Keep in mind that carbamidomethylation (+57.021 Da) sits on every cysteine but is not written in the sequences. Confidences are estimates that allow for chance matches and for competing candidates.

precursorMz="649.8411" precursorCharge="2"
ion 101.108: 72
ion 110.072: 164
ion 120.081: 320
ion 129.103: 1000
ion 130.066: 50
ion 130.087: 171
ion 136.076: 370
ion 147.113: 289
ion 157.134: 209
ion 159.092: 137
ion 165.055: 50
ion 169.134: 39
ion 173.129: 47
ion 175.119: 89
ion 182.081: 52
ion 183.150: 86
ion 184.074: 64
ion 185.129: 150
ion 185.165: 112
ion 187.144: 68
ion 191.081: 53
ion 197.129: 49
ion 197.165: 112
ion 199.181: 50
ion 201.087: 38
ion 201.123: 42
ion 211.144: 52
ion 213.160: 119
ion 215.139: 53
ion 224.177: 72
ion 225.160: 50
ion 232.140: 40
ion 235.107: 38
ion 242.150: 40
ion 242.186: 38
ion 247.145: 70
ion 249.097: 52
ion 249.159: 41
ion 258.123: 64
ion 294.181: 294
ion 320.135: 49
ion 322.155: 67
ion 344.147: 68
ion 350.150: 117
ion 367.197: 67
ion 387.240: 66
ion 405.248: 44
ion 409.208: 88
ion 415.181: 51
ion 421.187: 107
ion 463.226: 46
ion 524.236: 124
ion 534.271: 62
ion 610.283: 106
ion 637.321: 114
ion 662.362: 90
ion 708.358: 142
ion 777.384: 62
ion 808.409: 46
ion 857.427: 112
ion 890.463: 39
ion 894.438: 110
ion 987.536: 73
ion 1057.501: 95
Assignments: 147.113 y1 +K, 294.181 y2 +F, 409.208 y3 +D, 524.236 y4 +D, 637.321 y5 +L, 708.358 y6 +A, 894.438 y7 +W, 1057.501 y8 +Y, 242.186 b2 +KL, 405.248 b3 +Y, 662.362 b5 +WA, 129.103 y1-H2O, 130.087 y1-NH3, 224.177 b2-H2O, 225.160 b2-NH3, 387.240 b3-H2O, 101.108 a1, 344.147 internal LDD, 415.181 internal ALDD, 421.187 internal YWA, 534.271 internal LYWA, 120.081 imm(F), 136.076 imm(Y), 159.092 imm(W)
Best match: KLYWALDDFK
Est. probability: 99%
PTMs: none
Calculated mass: 1297.6707 Da
Share of listed intensity explained: 58%
Cleavages seen: 8 of 9
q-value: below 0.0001
Taxon: Neurospora crassa
Order not shown by the fragments: K1-L2

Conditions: The sample originates from Neurospora crassa. Cleaved with trypsin. Instrument: Q Exactive.